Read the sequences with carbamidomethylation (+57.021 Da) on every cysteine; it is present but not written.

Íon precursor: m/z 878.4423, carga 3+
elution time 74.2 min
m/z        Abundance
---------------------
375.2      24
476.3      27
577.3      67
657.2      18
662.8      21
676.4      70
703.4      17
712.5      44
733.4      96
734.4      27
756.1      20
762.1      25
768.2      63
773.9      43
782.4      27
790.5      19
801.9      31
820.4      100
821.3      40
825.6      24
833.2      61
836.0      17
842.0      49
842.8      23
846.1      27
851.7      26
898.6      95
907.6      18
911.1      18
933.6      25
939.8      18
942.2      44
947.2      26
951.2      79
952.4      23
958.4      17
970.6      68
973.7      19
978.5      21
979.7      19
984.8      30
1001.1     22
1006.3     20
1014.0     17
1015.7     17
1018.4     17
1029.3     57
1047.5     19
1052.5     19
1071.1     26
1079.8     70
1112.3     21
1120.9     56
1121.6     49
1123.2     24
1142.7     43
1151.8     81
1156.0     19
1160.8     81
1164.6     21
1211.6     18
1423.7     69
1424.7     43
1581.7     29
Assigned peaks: 375.2 y3, 476.3 y4, 577.3 y5, 657.2 b6-H2O, 662.8 b12++, 676.4 y6, 712.5 b13++, 733.4 y7, 734.4 y7 isotope, 756.1 b14++, 782.4 b15-H2O++, 820.4 y8, 821.3 y8 isotope, 842.0 b16++, 898.6 b17-H2O++, 907.6 b17++, 951.2 b18++ or y18++, 1029.3 b20++, 1052.5 y10, 1079.8 b21++, 1112.3 y21++, 1160.8 y22++, 1164.6 b23-H2O++, 1423.7 b13, 1424.7 b13 isotope, 1581.7 b15
Candidates, best first:
1. (fo)-LATPTYGDLNHLVSATMSGVTTSLR (prob. 60%)
2. LAT(fo)PTYGDLNHLVSATMSGVTTSLR (prob. 15%)
Measured neutral mass: 2632.305 Da

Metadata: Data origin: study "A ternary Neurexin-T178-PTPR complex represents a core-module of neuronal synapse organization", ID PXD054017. The study covers Mus musculus and Rattus norvegicus. Recorded for this sample: material: brain membrane fraction; treatment: affinity purification with anti-NRX1A; method: Orbitrap Elite, CID top10. Peptides were produced with trypsin as the protease. Fragmentation: CID. Low-resolution MS/MS; allow 0.5 m/z on fragment masses.